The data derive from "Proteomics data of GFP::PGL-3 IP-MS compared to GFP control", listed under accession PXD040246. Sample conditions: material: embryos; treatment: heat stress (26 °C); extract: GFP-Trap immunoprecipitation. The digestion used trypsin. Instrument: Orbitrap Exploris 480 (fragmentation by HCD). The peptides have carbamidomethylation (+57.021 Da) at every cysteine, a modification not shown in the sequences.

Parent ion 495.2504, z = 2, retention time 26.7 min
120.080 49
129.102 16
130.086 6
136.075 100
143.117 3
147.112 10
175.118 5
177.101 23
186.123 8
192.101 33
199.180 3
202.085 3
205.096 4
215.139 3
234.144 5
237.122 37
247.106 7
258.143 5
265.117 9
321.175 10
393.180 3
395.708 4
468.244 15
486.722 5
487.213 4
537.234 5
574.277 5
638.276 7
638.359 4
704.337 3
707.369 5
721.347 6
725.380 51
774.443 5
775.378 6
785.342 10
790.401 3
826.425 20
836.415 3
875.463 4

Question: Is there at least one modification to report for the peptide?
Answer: The answer is no.

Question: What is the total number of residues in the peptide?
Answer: 9 residues long.

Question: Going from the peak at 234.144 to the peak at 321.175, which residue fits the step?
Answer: The step is 87.031; serine (S) has residue mass 87.032 and matches it.

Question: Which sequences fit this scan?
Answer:
* YTSGIFSSK, probability 0.99

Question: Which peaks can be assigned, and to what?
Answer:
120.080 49 imm(F)
129.102 16 y1-H2O+
130.086 6 y1-NH3+
136.075 100 imm(Y)
143.117 3 n/a
147.112 10 y1+
175.118 5 n/a
177.101 23 n/a
186.123 8 n/a
192.101 33 n/a
199.180 3 n/a
202.085 3 n/a
205.096 4 n/a
215.139 3 n/a
234.144 5 y2+
237.122 37 a2+
247.106 7 b2-H2O+
258.143 5 internal-SGI
265.117 9 b2+
321.175 10 y3+
393.180 3 n/a
395.708 4 n/a
468.244 15 y4+
486.722 5 n/a
487.213 4 n/a
537.234 5 n/a
574.277 5 n/a
638.276 7 n/a
638.359 4 n/a
704.337 3 n/a
707.369 5 y7-H2O+
721.347 6 n/a
725.380 51 y7+
774.443 5 n/a
775.378 6 n/a
785.342 10 n/a
790.401 3 n/a
826.425 20 y8+
836.415 3 n/a
875.463 4 n/a